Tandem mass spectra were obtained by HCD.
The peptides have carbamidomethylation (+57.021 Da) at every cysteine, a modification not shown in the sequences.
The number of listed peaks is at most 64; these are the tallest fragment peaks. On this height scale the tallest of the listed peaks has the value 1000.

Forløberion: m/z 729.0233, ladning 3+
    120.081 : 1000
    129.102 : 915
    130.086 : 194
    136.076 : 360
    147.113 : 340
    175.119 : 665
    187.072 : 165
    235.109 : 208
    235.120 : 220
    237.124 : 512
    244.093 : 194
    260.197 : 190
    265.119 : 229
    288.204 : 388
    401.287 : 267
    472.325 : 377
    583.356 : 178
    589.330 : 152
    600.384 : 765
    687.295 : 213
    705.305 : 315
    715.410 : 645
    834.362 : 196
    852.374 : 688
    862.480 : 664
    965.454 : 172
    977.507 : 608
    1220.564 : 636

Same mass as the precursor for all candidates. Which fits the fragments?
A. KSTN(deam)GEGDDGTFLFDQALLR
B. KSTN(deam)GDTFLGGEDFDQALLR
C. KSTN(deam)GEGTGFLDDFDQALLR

KSTN(deam)GDTFLGGEDFDQALLR, labeled B. Compare the matched b and y ions: 7 for A, 11 for B and 8 for C.

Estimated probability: 99%
Peak labels: y1 175.119 | y2 288.204 | y3 401.287 | y4 472.325 | y5 600.384 | y6 715.410 | y7 862.480 | y8 977.507 | b7 705.305 | b8 852.374 | b9 965.454 | y5-NH3 583.356 | b7-H2O 687.295 | b8-H2O 834.362 | internal GE 187.072 | internal DQ 244.093 | immonium F 120.081